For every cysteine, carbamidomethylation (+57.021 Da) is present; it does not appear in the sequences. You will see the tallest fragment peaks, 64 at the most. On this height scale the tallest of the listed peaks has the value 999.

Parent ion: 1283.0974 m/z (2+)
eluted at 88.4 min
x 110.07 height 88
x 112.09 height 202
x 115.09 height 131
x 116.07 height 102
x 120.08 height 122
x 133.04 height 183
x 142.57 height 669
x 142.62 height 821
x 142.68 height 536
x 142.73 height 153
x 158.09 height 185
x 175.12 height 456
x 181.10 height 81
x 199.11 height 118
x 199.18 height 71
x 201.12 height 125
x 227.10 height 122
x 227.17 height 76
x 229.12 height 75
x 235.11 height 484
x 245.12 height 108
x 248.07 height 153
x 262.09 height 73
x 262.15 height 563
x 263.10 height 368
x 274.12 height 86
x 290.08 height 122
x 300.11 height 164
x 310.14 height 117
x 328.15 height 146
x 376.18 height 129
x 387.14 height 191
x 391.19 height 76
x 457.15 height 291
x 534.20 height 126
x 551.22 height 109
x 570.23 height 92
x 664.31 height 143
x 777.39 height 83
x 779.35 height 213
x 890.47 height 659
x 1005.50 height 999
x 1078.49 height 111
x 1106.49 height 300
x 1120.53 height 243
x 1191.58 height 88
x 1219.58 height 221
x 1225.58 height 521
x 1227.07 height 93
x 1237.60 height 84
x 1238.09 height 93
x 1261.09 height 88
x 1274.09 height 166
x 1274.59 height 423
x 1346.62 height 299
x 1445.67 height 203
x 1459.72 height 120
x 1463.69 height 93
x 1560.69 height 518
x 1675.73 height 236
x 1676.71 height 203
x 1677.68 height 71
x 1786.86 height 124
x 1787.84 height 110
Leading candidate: DFLSCRPTEIPEN(deam)DILLCESR
Reliability: 99%
Mods: deamidation on N13 | Molecular formula: C108H173N29O39S2 | Mass error: -3.3 ppm | Bonds covered: 15 of 20 | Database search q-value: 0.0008 | Precursor neutral mass: 2564.180 Da | Order taken from the database: S4-R6, P7-E9, P11-E12
Peak identities: immonium R-NH3 (112.09), immonium F (120.08), immonium C(cam) (133.04), y1-NH3 (158.09), y1 (175.12), internal PT-H2O (181.10), internal PT (199.11), internal IL-CO (199.18), internal LS (201.12), internal PE (227.10), internal IL (227.17), internal DI (229.12), a2 (235.11), y2-NH3 (245.12), internal SC (248.07), y2 (262.15), b2 (263.10), internal LC (274.12), internal CE (290.08), internal PTE-H2O (310.14), internal PTE (328.15), b3 (376.18), y3 (391.19), internal PEN(deam)D (457.15), y4-NH3 (534.20), y4 (551.22), y5 (664.31), y6 (777.39), b6 (779.35), y7 (890.47), y8 (1005.50), a9 (1078.49), b9 (1106.49), y9 (1120.53), a10 (1191.58), b10 (1219.58), y20²⁺ (1225.58), precursor-H2O²⁺ (1274.09), precursor-NH3²⁺ (1274.59), y11 (1346.62), b12 (1445.67), b13 (1560.69), b14 (1675.73), y15 (1786.86)

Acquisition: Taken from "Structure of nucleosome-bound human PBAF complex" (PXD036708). Sample organism: Homo sapiens. Enzymatic digestion was performed using trypsin. Mass spectrometer: Q Exactive. Fragmentation method: HCD.